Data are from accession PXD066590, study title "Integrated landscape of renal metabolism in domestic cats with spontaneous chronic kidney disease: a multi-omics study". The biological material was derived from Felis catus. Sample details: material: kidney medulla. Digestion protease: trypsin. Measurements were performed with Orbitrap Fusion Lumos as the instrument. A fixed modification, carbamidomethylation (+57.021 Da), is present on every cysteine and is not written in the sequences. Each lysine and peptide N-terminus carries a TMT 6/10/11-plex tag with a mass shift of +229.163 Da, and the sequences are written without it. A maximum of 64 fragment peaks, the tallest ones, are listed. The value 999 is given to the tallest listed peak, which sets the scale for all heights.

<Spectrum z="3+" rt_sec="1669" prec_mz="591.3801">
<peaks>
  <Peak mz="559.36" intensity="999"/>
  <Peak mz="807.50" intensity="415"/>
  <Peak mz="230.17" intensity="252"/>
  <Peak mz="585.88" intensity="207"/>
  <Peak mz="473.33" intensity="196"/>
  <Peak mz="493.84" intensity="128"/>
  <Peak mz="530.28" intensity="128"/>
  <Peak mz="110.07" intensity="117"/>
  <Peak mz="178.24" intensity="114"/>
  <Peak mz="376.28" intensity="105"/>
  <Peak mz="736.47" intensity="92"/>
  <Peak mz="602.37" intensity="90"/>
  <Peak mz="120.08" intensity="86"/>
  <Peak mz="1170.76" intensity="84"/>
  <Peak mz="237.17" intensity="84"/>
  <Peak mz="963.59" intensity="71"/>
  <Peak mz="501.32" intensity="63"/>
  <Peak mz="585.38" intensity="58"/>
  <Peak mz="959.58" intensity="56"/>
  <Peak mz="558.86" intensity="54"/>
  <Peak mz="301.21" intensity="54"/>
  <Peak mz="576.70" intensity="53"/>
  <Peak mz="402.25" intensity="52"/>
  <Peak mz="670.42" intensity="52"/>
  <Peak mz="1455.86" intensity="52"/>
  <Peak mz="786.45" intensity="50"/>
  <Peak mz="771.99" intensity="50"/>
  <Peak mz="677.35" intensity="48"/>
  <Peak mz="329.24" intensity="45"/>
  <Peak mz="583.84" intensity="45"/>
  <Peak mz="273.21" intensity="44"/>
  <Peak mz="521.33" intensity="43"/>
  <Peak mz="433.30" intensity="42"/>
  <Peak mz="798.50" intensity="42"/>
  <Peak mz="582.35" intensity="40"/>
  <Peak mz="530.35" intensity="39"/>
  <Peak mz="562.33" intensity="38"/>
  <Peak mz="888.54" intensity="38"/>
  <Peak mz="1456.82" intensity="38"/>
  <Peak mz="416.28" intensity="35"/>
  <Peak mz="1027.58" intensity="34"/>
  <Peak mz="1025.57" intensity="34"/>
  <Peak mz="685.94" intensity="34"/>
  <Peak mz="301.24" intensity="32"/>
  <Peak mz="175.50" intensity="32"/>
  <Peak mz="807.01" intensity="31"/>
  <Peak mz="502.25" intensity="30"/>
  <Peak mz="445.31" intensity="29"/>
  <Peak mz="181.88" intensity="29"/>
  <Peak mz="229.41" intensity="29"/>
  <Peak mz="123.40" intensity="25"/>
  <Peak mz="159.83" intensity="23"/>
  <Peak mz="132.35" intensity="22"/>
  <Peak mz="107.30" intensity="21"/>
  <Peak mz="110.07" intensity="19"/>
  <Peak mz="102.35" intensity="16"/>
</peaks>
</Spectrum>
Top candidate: ATVTPSPVKGK
Estimated confidence: 99%
Modifications: only the fixed ones
Chemical formula: C72[13C]12H145N16[15N]3O21
Calculated monoisotopic mass: 1771.1176 Da
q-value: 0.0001
Measured neutral mass: 1771.118 Da
Residues whose order the peaks leave open: P5-S6, V8-K9
Identified fragments:
intact tag: 230.17
y(7)++: 585.88
a(3): 473.33
y(5)++: 493.84
y(1): 376.28
y(10)++: 736.47
b(4): 602.37
y(7): 1170.76
b(3): 501.32
precursor-H2O+++: 585.38
b(1): 301.21
b(2): 402.25
b(9)++: 670.42
b(6): 786.45
a(1): 273.21
y(2): 433.30
y(9)++: 685.94
y(4)++: 445.31